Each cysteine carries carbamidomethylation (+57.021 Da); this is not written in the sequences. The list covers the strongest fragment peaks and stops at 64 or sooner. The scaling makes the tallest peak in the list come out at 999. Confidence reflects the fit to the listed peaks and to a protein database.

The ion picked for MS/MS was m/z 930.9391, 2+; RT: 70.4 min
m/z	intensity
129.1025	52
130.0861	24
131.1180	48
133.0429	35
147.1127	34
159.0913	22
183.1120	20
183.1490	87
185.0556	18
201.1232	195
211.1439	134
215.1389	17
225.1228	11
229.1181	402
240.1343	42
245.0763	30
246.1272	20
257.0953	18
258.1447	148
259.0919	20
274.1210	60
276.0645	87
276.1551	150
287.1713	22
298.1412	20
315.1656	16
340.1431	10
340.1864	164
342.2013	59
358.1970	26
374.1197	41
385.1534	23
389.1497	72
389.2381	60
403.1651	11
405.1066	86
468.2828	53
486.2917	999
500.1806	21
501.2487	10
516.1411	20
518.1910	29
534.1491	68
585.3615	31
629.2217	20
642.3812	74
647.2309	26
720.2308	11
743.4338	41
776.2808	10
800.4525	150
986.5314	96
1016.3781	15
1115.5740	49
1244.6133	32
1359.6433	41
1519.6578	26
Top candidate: VELCDEEWGTGVPLEK, confident
Precursor mass error: +1.4 ppm; Share of listed intensity explained: 91%; Backbone bonds with an ion: 14 of 15; Protein match: Serine--glyoxylate aminotransferase (SAMN04488557_3114, A0A1I7NRR5); Protein positions: 105-120; Neutral mass: 1859.864 Da; Stretches of unproven order: V1-E2
Fragment ions:
| m/z | ion |
|---|---|
| 129.1025 | y1-H2O+ |
| 130.0861 | y1-NH3+ |
| 133.0429 | immonium C(cam) |
| 147.1127 | y1+ |
| 159.0913 | immonium W |
| 183.1490 | PL-CO internal |
| 201.1232 | a2+ |
| 211.1439 | PL internal |
| 229.1181 | b2+ |
| 245.0763 | DE internal |
| 246.1272 | LC-CO internal |
| 258.1447 | y2-H2O+ |
| 259.0919 | EE internal |
| 274.1210 | LC internal |
| 276.0645 | CD internal |
| 276.1551 | y2+ |
| 315.1656 | GTGV internal |
| 340.1864 | PLE internal |
| 342.2013 | b3+ |
| 374.1197 | DEE internal |
| 385.1534 | ELC-H2O internal |
| 389.1497 | LCD internal |
| 389.2381 | y3+ |
| 403.1651 | ELC internal |
| 405.1066 | CDE internal |
| 468.2828 | y4-H2O+ |
| 486.2917 | y4+ |
| 518.1910 | ELCD internal |
| 534.1491 | CDEE internal |
| 585.3615 | y5+ |
| 642.3812 | y6+ |
| 743.4338 | y7+ |
| 800.4525 | y8+ |
| 986.5314 | y9+ |
| 1115.5740 | y10+ |
| 1244.6133 | y11+ |
| 1359.6433 | y12+ |
| 1519.6578 | y13+ |

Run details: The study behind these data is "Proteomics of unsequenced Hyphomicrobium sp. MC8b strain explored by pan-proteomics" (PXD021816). The sample originates from Hyphomicrobium sp. MC8b. Experimental condition: strain: MC8b; material: cells; medium: mineral minimal medium; time: exponential phase; genome: PRJEB40967. The digest was prepared with trypsin. Run on Q Exactive HF.